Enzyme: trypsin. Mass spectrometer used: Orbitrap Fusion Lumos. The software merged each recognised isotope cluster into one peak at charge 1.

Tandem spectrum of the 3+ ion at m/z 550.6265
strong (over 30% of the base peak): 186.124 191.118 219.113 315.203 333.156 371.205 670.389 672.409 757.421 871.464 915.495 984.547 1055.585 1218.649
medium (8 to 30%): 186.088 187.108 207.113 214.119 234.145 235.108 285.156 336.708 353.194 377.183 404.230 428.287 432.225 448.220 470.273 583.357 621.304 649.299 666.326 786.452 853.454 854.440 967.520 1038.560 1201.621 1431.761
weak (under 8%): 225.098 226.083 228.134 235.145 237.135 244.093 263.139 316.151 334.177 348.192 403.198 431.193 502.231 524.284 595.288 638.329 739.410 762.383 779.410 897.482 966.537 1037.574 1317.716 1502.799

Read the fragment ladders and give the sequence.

Precursor m/z 550.6265 at 3+ works out to 1648.858 Da neutral mass.

Reading the y ions from the C-terminus, with water plus a proton (19.018) as the start:
y2 234.145: +215.127 = a gap, perhaps K + S
y3 371.205: +137.060 = H
y4 470.273: +99.068 = V
y5 583.357: +113.084 = L/I
y6 670.389: +87.032 = S
y7 757.421: +87.032 = S
y8 871.464: +114.043 = N
y9 984.547: +113.083 = L/I
y10 1055.585: +71.038 = A
y11 1218.649: +163.064 = Y
y12 1317.716: +99.067 = V
y13 1431.761: +114.045 = N
y14 1502.799: +71.038 = A
Beyond the last y ion, up to the whole peptide (MH+): 147.07 = F

b ions in order from the N-terminus, measured from a proton (1.007):
b2 219.113: +218.106 = a gap, perhaps A + F
b3 333.156: +114.043 = N
b4 432.225: +99.069 = V
b5 595.288: +163.063 = Y
b6 666.326: +71.038 = A
b7 779.410: +113.084 = L/I

Sequence with mass gaps: FANVYALNSSLVH[215.127 Da]. I and L are not distinguished.

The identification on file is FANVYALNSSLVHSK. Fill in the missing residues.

215.127 = SK (calculated 215.127)
Its calculated mass is 1648.857 Da, and the precursor gives 1648.858.

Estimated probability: 99%
Labelled peaks:
  186.088 internal AN
  186.124 internal NV-CO
  191.118 a2+
  207.113 internal YA-CO
  214.119 internal NV
  219.113 b2+
  225.098 internal HS
  228.134 internal LN
  234.145 y2+
  235.108 internal YA
  235.145 internal VY-CO
  237.135 internal VH
  263.139 internal VY
  285.156 internal ANV
  333.156 b3+
  334.177 internal VYA
  348.192 internal YAL
  353.194 y3-H2O+
  371.205 y3+
  377.183 internal NVY
  404.230 a4+
  432.225 b4+
  448.220 internal ANVY
  470.273 y4+
  583.357 y5+
  595.288 b5+
  638.329 a6+
  649.299 b6-NH3+
  666.326 b6+
  670.389 y6+
  739.410 y7-H2O+
  757.421 y7+
  762.383 b7-NH3+
  779.410 b7+
  853.454 y8-H2O+
  854.440 y8-NH3+
  871.464 y8+
  966.537 y9-H2O+
  967.520 y9-NH3+
  984.547 y9+
  1037.574 y10-H2O+
  1038.560 y10-NH3+
  1055.585 y10+
  1201.621 y11-NH3+
  1218.649 y11+
  1317.716 y12+
  1431.761 y13+
  1502.799 y14+